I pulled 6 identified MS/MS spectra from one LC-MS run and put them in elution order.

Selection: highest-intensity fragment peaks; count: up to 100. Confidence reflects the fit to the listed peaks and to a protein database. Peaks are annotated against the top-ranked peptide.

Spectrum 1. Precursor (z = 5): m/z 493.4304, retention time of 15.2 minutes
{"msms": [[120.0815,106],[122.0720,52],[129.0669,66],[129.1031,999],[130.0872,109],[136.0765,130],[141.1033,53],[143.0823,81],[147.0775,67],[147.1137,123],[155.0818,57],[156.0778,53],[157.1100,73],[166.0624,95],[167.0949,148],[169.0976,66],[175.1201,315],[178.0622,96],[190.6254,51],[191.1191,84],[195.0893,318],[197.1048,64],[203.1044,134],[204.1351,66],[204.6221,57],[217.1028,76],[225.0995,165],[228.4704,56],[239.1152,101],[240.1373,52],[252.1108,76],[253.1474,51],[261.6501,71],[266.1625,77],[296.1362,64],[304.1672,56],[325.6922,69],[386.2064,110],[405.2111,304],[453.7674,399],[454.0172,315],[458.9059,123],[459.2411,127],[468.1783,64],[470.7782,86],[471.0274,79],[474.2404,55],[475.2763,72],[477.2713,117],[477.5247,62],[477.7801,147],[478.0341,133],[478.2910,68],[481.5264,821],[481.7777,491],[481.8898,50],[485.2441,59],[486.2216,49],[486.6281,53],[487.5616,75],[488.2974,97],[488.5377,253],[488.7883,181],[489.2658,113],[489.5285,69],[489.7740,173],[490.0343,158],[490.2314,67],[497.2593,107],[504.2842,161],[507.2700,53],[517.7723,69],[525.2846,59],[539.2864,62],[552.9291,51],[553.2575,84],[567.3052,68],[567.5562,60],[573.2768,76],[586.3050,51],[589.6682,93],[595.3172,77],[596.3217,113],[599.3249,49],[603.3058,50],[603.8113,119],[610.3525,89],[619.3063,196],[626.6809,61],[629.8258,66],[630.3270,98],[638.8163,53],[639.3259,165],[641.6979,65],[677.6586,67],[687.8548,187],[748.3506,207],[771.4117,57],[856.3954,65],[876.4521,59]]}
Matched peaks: {"175.1201": "y1 +R", "304.1672": "y2 +E", "405.2111": "y3 +T", "203.1044": "y3++", "504.2842": "y4 +V", "619.3063": "y5 +D", "748.3506": "y6 +E", "876.4521": "y7 +K", "474.2404": "y8++ +A", "517.7723": "y9++ +S", "638.8163": "y11++ +NQ", "552.9291": "y14+++ +HDK", "677.6586": "y18+++", "195.0893": "b2 +GH", "296.1362": "b3 +T", "217.1028": "b4++ +H", "157.1100": "y1-H2O", "573.2768": "y10-NH3++", "167.0949": "a2", "490.0343": "p-NH3^5", "490.2314": "p-NH3^5 13C"}
Call: GHTHSSAEHDKNQSAKEDVTER
Confidence in the match: almost certain, 99%
Mods: none; Formula: C98H155N35O40; Explained intensity: 22%; Cleavages seen: 14 of 21; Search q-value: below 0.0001; Source protein: Sex comb on midleg-like protein 2 (SCML2, Q9UQR0); Taxon: Homo sapiens

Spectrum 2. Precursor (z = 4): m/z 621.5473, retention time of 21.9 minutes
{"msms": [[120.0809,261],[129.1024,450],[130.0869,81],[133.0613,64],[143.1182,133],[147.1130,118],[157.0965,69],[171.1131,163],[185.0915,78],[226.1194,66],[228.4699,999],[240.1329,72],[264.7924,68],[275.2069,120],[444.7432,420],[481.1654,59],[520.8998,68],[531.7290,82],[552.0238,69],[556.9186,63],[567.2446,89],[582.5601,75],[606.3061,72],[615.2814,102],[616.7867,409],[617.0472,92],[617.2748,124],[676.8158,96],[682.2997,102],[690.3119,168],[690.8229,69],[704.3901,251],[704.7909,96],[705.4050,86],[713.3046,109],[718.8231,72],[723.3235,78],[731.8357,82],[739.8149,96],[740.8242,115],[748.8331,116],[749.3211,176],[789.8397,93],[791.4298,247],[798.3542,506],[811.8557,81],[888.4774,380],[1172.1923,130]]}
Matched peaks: {"147.1130": "y1 +K", "275.2069": "y2 +K", "704.3901": "y6", "791.4298": "y7 +S", "888.4774": "y8 +P", "444.7432": "y8++", "171.1131": "b2 +VA", "616.7867": "b11++", "690.3119": "b12++ +F", "798.3542": "b14++ +TD", "129.1024": "y1-H2O", "130.0869": "y1-NH3", "731.8357": "b13-H2O++", "789.8397": "b14-NH3++", "143.1182": "a2", "617.0472": "p-H2O++++", "157.0965": "internal PS-CO", "185.0915": "internal PS", "120.0809": "Imm-F"}
Call: VAMNKEHHNGNFTDPSSVNEKK
Confidence in the match: highly likely, 90%
Mods: none; Formula: C104H163N33O36S; Explained intensity: 54%; Cleavages seen: 8 of 21; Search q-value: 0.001; Source protein: Vacuole membrane protein 1 (VMP1, Q96GC9); Taxon: Homo sapiens

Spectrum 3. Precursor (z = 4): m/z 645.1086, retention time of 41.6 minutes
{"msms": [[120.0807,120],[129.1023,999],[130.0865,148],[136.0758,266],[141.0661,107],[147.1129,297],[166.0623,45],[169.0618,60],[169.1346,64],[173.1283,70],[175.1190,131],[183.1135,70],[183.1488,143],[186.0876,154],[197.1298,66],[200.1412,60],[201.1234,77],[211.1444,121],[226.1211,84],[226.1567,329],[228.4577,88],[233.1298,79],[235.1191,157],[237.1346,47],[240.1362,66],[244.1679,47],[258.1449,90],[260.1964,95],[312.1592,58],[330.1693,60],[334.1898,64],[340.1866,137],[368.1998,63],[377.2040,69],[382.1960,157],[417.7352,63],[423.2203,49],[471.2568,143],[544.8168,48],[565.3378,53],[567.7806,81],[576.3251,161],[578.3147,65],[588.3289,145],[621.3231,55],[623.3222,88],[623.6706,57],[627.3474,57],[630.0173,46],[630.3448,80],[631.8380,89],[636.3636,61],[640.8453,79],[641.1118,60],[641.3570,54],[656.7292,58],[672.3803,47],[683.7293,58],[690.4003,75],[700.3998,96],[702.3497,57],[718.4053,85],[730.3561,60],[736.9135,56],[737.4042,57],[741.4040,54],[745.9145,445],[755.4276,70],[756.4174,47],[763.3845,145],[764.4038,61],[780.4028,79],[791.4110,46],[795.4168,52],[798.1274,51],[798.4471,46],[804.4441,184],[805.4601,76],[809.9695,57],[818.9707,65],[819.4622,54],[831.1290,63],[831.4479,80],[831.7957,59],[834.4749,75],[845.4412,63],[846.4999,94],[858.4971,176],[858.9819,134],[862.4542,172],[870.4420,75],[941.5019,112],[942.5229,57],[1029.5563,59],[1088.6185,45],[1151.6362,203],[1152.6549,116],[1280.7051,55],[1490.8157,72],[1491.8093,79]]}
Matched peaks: {"147.1129": "y1 +K", "377.2040": "y3 +TE", "690.4003": "y6 +LSL", "804.4441": "y7 +N", "941.5019": "y8 +H", "471.2568": "y8++", "1151.6362": "y10 +PL", "576.3251": "y10++", "1280.7051": "y11 +E", "640.8453": "y11++", "1490.8157": "y13 +PI", "745.9145": "y13++", "809.9695": "y14++ +K", "858.4971": "y15++ +P", "683.7293": "y18+++ +PHV", "798.1274": "y21+++ +TNK", "627.3474": "y22++++ +N", "186.0876": "b2 +AN", "763.3845": "b7", "382.1960": "b7++", "862.4542": "b8 +V", "818.9707": "b15++", "630.0173": "b17+++ +HN", "129.1023": "y1-H2O", "130.0865": "y1-NH3", "258.1449": "y2-H2O", "237.1346": "y4-NH3++", "672.3803": "y6-H2O", "631.8380": "y11-H2O++", "736.9135": "y13-H2O++", "737.4042": "y13-NH3++", "169.0618": "b2-NH3", "845.4412": "b8-NH3", "423.2203": "b8-NH3++", "334.1898": "internal PHV", "340.1866": "internal PIE", "565.3378": "internal PKPIE", "1491.8093": "y13 13C"}
Call: ANTNKPHVPKPIEPLHNLSLTEK
Confidence in the match: almost certain, 99%
Mods: none; Formula: C115H189N33O34; Explained intensity: 50%; Cleavages seen: 14 of 22; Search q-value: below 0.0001; Source protein: Zinc finger and BTB domain-containing protein 21 (ZBTB21, Q9ULJ3); Taxon: Homo sapiens

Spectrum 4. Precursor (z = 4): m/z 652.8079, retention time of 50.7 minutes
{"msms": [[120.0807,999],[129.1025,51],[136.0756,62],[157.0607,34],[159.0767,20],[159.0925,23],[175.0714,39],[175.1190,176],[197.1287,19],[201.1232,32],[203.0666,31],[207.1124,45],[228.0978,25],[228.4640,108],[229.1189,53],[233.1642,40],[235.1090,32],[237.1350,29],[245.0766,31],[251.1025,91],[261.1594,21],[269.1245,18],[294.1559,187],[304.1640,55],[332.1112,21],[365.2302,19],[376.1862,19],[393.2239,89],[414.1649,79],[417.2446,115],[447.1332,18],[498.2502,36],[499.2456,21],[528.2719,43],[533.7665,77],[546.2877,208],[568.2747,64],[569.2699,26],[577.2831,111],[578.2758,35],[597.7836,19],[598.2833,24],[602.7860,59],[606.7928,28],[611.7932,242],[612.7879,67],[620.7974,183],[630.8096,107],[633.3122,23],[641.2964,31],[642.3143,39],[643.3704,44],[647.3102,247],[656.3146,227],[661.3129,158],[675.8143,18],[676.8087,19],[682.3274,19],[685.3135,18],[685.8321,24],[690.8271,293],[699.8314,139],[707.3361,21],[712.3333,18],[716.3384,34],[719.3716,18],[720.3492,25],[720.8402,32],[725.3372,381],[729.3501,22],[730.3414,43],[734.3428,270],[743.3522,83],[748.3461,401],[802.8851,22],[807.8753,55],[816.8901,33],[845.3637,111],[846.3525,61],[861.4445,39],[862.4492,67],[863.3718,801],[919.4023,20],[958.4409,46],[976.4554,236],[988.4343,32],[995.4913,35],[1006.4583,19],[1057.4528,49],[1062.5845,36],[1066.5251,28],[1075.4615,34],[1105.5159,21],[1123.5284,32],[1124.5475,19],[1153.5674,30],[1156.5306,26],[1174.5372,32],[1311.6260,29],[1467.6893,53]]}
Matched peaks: {"175.1190": "y1 +R", "304.1640": "y2 +E", "417.2446": "y3 +L", "546.2877": "y4 +E", "661.3129": "y5 +D", "748.3461": "y6 +S", "863.3718": "y7 +D", "976.4554": "y8 +L", "1123.5284": "y9 +F", "294.1559": "b3 +VGH", "393.2239": "b4 +V", "995.4913": "b9", "498.2502": "b9++", "1066.5251": "b10 +A", "533.7665": "b10++", "1153.5674": "b11 +S", "577.2831": "b11++", "620.7974": "b12++ +S", "1311.6260": "b13 +A", "656.3146": "b13++", "699.8314": "b14++ +S", "743.3522": "b15++ +S", "816.8901": "b16++ +F", "528.2719": "y4-H2O", "730.3414": "y6-H2O", "845.3637": "y7-H2O", "846.3525": "y7-NH3", "958.4409": "y8-H2O", "1105.5159": "y9-H2O", "675.8143": "y12-H2O++", "862.4492": "b8-H2O", "568.2747": "b11-H2O++", "611.7932": "b12-H2O++", "647.3102": "b13-H2O++", "690.8271": "b14-H2O++", "1467.6893": "b15-H2O", "734.3428": "b15-H2O++", "807.8753": "b16-H2O++", "129.1025": "a2", "365.2302": "a4", "157.0607": "internal SS-H2O", "159.0767": "internal AS", "175.0714": "internal SS", "201.1232": "internal VT", "203.0666": "internal DS", "207.1124": "internal SF-CO", "229.1189": "internal LD", "233.1642": "internal FL-CO", "235.1090": "internal SF", "237.1350": "internal HV", "245.0766": "internal DE", "261.1594": "internal FL", "332.1112": "internal SDE", "376.1862": "internal FLD", "447.1332": "internal DSDE", "120.0807": "Imm-F"}
Call: VGHVTERTDASSASSFLDSDELER
Confidence in the match: almost certain, 99%
Mods: none; Formula: C107H170N32O44; Explained intensity: 78%; Cleavages seen: 17 of 23; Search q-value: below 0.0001; Source protein: RNA-binding protein 39 (RBM39, Q14498); Taxon: Homo sapiens

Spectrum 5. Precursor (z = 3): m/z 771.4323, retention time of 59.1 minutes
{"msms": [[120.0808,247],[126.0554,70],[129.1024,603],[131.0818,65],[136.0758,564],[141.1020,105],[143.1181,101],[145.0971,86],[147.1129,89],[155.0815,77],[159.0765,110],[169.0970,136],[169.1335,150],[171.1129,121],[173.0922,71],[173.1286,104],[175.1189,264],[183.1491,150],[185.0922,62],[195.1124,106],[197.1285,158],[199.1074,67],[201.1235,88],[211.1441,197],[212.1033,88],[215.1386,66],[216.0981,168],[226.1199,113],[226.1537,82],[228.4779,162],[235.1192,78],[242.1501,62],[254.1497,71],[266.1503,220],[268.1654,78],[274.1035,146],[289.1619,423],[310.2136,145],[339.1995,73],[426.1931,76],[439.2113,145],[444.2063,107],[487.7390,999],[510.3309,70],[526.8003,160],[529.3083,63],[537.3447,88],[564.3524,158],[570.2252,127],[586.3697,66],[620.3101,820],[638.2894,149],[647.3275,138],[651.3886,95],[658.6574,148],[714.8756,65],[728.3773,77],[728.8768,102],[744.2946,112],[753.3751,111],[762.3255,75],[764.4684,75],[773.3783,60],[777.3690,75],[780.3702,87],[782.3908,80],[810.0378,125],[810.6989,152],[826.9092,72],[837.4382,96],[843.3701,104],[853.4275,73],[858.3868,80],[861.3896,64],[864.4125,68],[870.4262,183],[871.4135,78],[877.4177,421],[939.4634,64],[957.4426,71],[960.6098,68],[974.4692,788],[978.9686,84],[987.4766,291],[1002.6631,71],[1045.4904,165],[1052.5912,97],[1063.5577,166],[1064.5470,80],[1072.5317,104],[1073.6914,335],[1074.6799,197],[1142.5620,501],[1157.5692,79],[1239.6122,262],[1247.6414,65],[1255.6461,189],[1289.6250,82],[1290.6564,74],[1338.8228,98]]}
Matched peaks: {"175.1189": "y1 +R", "780.3702": "y7", "877.4177": "y8 +P", "439.2113": "y8++", "974.4692": "y9 +P", "487.7390": "y9++", "1045.4904": "y10 +A", "1142.5620": "y11 +P", "1239.6122": "y12 +P", "620.3101": "y12++", "211.1441": "b2 +IP", "310.2136": "b3 +V", "510.3309": "b5 +LS", "1073.6914": "b11", "537.3447": "b11++", "1338.8228": "b14 +PPA", "957.4426": "y9-NH3", "647.3275": "y13-NH3++", "183.1491": "a2", "242.1501": "internal AVA", "266.1503": "internal APP", "268.1654": "internal PAV", "564.3524": "internal PKPAVA"}
Call: IPVLSPKPAVAPPAPPSSSQLCR
Confidence in the match: highly likely, 90%
Mods: none; Formula: C104H174N28O29S; Explained intensity: 40%; Cleavages seen: 10 of 22; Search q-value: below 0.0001; Source protein: Zinc finger CCCH domain-containing protein 14 (ZC3H14, Q6PJT7); Taxon: Homo sapiens

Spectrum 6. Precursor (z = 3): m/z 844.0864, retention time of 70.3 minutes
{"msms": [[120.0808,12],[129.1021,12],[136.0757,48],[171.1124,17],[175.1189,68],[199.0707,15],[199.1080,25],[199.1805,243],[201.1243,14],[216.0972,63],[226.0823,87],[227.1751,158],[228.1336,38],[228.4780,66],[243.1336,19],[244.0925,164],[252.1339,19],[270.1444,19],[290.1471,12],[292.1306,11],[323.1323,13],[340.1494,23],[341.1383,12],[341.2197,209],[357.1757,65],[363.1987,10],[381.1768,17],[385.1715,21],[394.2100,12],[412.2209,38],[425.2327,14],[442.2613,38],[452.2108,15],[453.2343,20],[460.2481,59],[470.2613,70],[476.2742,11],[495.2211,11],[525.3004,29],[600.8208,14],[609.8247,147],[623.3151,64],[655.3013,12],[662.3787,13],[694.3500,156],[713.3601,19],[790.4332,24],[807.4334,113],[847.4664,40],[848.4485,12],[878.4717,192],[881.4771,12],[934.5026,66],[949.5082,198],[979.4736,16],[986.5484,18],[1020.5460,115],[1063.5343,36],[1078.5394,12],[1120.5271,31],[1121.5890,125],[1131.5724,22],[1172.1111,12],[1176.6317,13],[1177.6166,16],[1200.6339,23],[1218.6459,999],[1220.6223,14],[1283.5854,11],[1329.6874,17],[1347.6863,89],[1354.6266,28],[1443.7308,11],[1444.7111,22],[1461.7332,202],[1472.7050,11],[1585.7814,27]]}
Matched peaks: {"175.1189": "y1 +R", "363.1987": "y3 +ST", "476.2742": "y4 +I", "662.3787": "y6 +SV", "790.4332": "y8 +GA", "847.4664": "y9 +G", "934.5026": "y10 +S", "1063.5343": "y11 +E", "1176.6317": "y12 +L", "1120.5271": "b10", "1283.5854": "b11 +Y", "1354.6266": "b12 +A", "1131.5724": "y22-H2O++", "136.0757": "Imm-Y"}
Call: YSEDRIGLADYALESGGASVISTR
Confidence in the match: highly likely, 90%
Mods: none; Formula: C108H172N30O40; Explained intensity: 9%; Cleavages seen: 11 of 23; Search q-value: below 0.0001; Source protein: SUN domain-containing protein 2 (SUN2, Q9UH99); Taxon: Homo sapiens
Likely co-fragmented peptide: IINEPTAAAIAYGLDR (2+, m/z 844.46): b2 227.1751, y2 290.1471, b3 341.2197, y4 460.2481, b4 470.2613, y5 623.3151, y6 694.3500, y7 807.4334, y8 878.4717, b9 881.4771, y9 949.5082, y10 1020.5460, y11 1121.5890, y12 1218.6459, y13 1347.6863, y14 1461.7332

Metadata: Sample: Homo sapiens. Sample conditions: strain: HEK-293T; material: nuclear extract; extract: mNeonGreen-Trap immunoprecipitation. Digestion enzyme: trypsin. The spectra come from Orbitrap Exploris 480, and fragmentation was by HCD.